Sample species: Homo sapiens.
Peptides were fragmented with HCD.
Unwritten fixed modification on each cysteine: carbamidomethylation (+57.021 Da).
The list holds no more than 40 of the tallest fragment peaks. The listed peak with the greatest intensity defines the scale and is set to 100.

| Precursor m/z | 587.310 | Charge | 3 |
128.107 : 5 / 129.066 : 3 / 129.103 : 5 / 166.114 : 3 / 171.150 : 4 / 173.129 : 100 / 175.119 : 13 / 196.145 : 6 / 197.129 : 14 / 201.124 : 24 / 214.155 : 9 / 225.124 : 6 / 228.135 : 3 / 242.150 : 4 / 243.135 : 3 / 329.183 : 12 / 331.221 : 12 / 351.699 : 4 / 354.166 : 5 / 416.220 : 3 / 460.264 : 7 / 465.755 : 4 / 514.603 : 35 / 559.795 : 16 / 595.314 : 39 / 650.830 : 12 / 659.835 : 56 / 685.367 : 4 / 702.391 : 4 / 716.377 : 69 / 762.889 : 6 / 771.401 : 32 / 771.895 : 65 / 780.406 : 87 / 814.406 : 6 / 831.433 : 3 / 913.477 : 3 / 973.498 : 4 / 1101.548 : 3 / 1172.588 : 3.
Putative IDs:
1. TVQIEASTVEIEERGV (confident)
Formula: C74H126N20O29
Monoisotopic mass: 1758.9000 Da
Observed mass: 1758.908 Da
Residues whose order the peaks leave open: T1-V2, S7-T8, I11-E12, E13-V16
Peaks accounted for:
128.107 : 5 n/a / 129.066 : 3 n/a / 129.103 : 5 n/a / 166.114 : 3 n/a / 171.150 : 4 n/a / 173.129 : 100 a2 / 175.119 : 13 n/a / 196.145 : 6 n/a / 197.129 : 14 n/a / 201.124 : 24 b2 / 214.155 : 9 n/a / 225.124 : 6 int. IE-H2O / 228.135 : 3 int. VQ / 242.150 : 4 n/a / 243.135 : 3 int. IE / 329.183 : 12 b3 / 331.221 : 12 n/a / 351.699 : 4 y6^2 / 354.166 : 5 n/a / 416.220 : 3 y7^2 / 460.264 : 7 y4 / 465.755 : 4 y8^2 / 514.603 : 35 n/a / 559.795 : 16 y10^2 / 595.314 : 39 y11^2 / 650.830 : 12 y12-H2O^2 / 659.835 : 56 y12^2 / 685.367 : 4 y6-NH3 / 702.391 : 4 y6 / 716.377 : 69 y13^2 / 762.889 : 6 n/a / 771.401 : 32 y14-H2O^2 / 771.895 : 65 y14-NH3^2 / 780.406 : 87 y14^2 / 814.406 : 6 y7-NH3 / 831.433 : 3 y7 / 913.477 : 3 y8-NH3 / 973.498 : 4 n/a / 1101.548 : 3 y10-NH3 / 1172.588 : 3 y11-NH3.